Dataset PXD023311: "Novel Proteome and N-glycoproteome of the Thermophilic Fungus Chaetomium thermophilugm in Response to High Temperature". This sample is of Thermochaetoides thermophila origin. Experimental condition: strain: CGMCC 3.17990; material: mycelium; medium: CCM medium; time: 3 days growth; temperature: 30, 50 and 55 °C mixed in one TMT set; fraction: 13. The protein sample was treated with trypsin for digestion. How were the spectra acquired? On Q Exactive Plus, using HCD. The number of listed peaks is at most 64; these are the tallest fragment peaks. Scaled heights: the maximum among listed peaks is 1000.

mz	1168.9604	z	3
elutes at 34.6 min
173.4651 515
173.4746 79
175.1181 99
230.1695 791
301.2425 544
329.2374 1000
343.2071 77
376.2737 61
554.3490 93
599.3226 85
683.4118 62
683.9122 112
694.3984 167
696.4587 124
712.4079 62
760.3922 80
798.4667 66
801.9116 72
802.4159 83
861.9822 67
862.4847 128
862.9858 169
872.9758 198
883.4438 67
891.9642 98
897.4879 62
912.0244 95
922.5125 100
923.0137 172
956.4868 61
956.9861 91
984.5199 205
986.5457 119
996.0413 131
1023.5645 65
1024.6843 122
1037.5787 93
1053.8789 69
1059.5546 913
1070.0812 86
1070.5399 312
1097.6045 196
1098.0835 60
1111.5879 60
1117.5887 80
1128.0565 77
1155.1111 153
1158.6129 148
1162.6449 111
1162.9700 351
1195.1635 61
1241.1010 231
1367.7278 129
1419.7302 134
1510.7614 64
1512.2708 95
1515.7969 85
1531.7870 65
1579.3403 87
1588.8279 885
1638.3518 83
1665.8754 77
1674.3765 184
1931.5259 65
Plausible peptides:
1. [TMT6plex]-VPQIK[TMT6plex]PEDVEEVFFGNVLSANLGQAPAR with a sodium ion in place of a proton (+21.982 Da) (unlocalised) (highly likely, 90%)
Protein match: acetyl-CoA C-acetyltransferase (CTHT_0054890, G0SBV1); Position in protein: 44-71; Protein's organism: Chaetomium thermophilum; Observed mass: 3503.859 Da
What each peak is:
175.1181: y1
230.1695: tag ion
301.2425: a1
329.2374: b1
343.2071: y3
554.3490: b3
599.3226: y6
683.4118: b8++
696.4587: internal PQIK[TMT6plex]
712.4079: y7
872.9758: b11++
897.4879: y9
922.5125: b12++
923.0137: b12++ isotope
956.4868: y18++
956.9861: y18++ isotope
984.5199: y10
996.0413: b13++
1024.6843: b5
1059.5546: y27+++
1070.5399: y20++
1097.6045: y11
1098.0835: b15++
1128.0565: y21++
1155.1111: b16++
1162.9700: prec-H2O+++
1241.1010: y23++
1367.7278: y14
1419.7302: y24++
1531.7870: y26-NH3++
1588.8279: y27++
1665.8754: b27++